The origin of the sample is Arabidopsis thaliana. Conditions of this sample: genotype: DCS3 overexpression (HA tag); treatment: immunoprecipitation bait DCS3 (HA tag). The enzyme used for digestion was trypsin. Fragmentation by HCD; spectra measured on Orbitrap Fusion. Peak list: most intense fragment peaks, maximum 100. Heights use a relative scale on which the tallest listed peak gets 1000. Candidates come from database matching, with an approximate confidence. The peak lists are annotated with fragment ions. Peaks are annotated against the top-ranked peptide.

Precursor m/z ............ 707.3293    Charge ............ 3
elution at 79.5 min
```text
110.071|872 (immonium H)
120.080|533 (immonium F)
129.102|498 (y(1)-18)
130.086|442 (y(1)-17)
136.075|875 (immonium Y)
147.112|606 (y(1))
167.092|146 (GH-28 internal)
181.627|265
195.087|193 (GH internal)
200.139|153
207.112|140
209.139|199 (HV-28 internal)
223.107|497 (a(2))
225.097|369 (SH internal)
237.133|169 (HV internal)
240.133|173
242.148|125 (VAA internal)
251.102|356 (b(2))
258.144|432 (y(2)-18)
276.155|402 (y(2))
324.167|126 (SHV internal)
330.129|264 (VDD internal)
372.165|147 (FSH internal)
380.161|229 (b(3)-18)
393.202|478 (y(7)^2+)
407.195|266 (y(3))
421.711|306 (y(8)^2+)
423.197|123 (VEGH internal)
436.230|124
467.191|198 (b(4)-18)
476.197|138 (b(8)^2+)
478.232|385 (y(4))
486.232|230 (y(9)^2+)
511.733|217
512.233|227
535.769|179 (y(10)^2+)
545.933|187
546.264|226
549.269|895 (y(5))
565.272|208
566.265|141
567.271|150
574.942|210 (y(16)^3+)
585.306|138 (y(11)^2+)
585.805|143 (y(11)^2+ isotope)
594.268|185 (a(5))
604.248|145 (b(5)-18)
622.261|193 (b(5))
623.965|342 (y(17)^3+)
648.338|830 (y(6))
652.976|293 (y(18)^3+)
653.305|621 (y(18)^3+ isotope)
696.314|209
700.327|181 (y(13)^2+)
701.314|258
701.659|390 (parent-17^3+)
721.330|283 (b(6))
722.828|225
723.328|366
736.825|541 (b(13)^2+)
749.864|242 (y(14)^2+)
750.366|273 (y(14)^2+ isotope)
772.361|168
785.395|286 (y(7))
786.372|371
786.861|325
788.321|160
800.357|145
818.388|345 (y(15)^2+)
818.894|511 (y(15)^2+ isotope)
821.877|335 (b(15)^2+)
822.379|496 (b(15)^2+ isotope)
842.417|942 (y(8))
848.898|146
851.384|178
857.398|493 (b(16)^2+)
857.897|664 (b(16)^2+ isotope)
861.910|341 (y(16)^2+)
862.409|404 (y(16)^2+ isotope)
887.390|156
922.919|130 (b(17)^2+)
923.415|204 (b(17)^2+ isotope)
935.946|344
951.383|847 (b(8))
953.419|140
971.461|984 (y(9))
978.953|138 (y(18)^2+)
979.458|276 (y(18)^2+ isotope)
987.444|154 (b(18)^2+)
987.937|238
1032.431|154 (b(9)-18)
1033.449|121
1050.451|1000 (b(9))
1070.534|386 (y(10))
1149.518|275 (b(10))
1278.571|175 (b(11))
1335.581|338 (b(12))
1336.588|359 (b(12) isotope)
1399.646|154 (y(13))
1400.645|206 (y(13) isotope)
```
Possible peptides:
* YSFSHVDDVVEGHVAAMEK [99%]
Mods: none; Formula: C93H138N24O31S; Error: -0.9 ppm; Backbone bonds with an ion: 17 of 18; Observed mass: 2118.966 Da